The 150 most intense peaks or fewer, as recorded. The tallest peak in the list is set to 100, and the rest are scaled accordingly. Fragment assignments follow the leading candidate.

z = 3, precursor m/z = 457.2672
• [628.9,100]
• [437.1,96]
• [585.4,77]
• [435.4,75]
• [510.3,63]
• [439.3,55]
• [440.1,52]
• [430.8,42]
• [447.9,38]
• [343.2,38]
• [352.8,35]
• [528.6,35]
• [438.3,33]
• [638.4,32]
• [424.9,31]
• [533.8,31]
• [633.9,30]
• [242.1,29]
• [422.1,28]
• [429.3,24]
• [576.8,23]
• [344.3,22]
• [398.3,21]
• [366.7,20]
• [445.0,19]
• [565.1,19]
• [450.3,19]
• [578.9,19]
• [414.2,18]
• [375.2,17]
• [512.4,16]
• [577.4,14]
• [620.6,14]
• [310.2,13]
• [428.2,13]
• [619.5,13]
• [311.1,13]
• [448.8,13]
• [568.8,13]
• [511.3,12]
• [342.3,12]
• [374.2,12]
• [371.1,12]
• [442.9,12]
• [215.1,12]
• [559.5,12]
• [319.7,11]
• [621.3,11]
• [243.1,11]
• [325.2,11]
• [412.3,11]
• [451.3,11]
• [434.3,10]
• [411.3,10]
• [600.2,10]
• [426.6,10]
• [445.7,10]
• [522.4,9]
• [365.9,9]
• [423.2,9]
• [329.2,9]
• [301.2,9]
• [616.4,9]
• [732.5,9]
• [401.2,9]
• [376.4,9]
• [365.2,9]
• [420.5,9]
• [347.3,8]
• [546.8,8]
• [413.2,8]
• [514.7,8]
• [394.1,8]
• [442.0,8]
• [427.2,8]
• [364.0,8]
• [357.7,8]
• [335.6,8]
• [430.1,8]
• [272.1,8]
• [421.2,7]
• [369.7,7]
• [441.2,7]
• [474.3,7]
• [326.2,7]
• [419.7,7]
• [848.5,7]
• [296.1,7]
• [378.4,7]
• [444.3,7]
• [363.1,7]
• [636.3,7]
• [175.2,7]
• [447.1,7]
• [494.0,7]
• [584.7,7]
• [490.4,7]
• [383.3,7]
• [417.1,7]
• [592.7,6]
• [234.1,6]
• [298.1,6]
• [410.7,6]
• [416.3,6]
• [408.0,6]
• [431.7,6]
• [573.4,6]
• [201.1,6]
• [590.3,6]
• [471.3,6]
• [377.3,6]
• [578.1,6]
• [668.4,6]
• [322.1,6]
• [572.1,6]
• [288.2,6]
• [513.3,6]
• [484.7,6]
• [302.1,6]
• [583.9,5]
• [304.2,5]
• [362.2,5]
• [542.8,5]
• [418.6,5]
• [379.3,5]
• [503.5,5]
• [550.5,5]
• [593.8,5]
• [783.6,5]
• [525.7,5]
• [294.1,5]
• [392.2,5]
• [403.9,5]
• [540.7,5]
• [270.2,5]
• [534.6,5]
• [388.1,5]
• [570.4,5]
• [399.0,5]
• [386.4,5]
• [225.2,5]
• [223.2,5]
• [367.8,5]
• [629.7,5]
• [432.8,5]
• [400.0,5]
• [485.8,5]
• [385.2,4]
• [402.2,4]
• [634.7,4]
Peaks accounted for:
201.1: b2
234.1: y2
310.2: b6²⁺
347.3: y3
366.7: b7²⁺
424.9: y7²⁺
430.8: b8²⁺
510.3: y4
511.3: y4 iso1
512.4: b9²⁺
522.4: b5
528.6: y9²⁺
568.8: b10²⁺
585.4: y10²⁺
628.9: y11²⁺
638.4: y5
732.5: b7
848.5: y7
Leading candidate: LSIHAPLQYLSK, probability 99%
Modifications: none | Chemical formula: C64H104N16O17 | Mass error: +2.4 ppm | Cleavages seen: 9 of 11 | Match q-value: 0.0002 | Species: Acidithiobacillus caldus

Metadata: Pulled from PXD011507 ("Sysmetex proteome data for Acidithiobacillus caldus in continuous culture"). Derived from Acidithiobacillus caldus. The enzyme used for digestion was trypsin. Which instrument and fragmentation? LTQ Orbitrap Elite and CID. Fragments were measured at unit resolution, so match them within 0.5 m/z.